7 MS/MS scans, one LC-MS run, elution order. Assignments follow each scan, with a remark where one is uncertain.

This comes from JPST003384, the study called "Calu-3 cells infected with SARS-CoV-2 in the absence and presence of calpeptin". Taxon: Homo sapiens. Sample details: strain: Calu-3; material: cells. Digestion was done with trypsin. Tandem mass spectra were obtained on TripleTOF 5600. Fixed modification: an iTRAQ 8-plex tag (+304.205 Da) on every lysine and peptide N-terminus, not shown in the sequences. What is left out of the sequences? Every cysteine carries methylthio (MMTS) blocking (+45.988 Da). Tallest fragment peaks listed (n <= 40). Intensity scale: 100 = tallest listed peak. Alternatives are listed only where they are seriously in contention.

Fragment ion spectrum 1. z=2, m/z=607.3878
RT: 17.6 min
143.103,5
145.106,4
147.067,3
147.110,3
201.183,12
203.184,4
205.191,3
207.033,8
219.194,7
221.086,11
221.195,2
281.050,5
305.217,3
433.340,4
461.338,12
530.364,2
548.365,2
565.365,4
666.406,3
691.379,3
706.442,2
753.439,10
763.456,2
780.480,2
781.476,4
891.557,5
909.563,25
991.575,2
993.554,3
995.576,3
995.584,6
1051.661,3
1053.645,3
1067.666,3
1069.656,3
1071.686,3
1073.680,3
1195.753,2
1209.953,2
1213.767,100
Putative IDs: none found
Precursor neutral mass: 1212.761 Da

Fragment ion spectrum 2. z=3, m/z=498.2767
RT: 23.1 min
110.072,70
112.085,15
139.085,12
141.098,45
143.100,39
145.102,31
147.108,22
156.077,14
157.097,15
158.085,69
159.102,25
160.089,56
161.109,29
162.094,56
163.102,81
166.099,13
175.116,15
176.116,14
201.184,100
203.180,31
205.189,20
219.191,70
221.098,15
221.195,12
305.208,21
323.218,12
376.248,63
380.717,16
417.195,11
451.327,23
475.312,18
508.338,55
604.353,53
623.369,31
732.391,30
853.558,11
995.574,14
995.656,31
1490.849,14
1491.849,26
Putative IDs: no peptide assigned
Precursor neutral mass: 1491.808 Da

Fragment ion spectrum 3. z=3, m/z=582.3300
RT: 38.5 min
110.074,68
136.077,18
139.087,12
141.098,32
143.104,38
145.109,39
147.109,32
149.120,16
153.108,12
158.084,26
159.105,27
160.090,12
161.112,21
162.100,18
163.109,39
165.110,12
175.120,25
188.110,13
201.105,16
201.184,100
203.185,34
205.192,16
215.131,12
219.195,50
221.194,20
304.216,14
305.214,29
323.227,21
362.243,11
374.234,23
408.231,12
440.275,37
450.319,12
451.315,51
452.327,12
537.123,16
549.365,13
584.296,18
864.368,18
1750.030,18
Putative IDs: no confident match
Precursor neutral mass: 1743.968 Da

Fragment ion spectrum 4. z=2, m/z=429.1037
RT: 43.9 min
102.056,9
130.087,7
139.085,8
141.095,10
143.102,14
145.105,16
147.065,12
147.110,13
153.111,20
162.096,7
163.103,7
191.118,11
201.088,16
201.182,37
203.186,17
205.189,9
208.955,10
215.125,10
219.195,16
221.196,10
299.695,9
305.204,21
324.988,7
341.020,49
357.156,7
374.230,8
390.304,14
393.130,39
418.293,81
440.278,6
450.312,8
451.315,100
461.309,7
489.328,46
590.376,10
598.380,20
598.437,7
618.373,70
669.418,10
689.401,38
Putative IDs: not identified
Precursor neutral mass: 856.193 Da

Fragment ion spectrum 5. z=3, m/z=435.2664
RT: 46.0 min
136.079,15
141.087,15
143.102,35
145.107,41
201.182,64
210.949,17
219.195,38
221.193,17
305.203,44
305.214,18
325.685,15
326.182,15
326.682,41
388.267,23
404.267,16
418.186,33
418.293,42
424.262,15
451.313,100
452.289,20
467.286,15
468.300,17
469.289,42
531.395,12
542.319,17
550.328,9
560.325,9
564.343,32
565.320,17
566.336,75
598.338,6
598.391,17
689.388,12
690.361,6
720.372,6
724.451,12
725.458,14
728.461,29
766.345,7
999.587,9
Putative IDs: unidentified
Precursor neutral mass: 1302.777 Da

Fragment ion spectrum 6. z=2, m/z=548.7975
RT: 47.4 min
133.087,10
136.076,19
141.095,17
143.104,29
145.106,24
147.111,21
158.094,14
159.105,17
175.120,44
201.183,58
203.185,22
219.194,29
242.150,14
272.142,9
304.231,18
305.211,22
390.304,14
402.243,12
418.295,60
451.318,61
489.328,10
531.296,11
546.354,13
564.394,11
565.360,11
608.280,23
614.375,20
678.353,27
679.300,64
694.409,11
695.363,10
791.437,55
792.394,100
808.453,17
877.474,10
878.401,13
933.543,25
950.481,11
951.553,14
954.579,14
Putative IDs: {"IAGLCNR": "toss-up, 40%", "none of these": "toss-up, 60%"}
Precursor neutral mass: 1095.580 Da
Fragment assignments:
mz,ion
158.094,y1-NH3
175.120,y1
242.150,int AGL
305.211,tag ion
390.304,a1
418.295,b1
489.328,b2
546.354,b3
679.300,y6

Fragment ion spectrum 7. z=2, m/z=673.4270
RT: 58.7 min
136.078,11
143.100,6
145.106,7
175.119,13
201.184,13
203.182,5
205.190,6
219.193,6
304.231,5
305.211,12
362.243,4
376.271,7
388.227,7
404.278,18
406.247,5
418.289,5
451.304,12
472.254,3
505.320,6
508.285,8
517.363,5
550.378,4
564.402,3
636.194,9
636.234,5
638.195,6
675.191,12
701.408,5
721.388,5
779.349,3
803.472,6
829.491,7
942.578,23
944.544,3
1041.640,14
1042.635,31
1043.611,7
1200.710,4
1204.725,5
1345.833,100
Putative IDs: unidentified
Precursor neutral mass: 1344.839 Da